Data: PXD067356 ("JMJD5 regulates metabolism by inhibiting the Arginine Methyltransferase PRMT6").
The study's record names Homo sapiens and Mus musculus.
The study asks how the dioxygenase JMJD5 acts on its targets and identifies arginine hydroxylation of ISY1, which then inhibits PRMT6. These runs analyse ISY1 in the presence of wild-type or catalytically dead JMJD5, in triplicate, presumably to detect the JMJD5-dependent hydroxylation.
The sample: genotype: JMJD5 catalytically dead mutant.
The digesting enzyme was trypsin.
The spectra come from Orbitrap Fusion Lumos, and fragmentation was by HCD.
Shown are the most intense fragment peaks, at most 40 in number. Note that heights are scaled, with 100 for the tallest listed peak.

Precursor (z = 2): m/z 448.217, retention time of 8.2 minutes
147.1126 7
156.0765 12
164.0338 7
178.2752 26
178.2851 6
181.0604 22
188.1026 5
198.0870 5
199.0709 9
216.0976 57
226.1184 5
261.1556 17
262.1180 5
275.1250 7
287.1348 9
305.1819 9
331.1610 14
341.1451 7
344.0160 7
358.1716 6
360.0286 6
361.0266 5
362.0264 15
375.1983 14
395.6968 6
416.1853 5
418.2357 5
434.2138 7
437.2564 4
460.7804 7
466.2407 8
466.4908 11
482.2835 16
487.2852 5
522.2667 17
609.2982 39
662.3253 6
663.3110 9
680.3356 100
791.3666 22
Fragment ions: [(147.1126, "y1"), (188.1026, "a2"), (198.0870, "b2-H2O"), (199.0709, "b2-NH3"), (216.0976, "b2"), (261.1556, "y2"), (262.1180, "internal FN"), (287.1348, "b3"), (358.1716, "y3-NH3"), (375.1983, "y3"), (395.6968, "y7-H2O++"), (522.2667, "y4"), (609.2982, "y5"), (662.3253, "y6-H2O"), (663.3110, "y6-NH3"), (680.3356, "y6"), (791.3666, "y7-NH3")]
Peptide matches: {"SQASFNNK": "high"}
Modifications: none | Matched intensity: 61% | Cleavages seen: 6 of 7 | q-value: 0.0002 | Protein match: Transcription factor 20 (TCF20, Q9UGU0) | Residues: 938-945 | Protein's organism: Homo sapiens | Measured neutral mass: 894.419 Da | Residues the ladder does not order: S1-Q2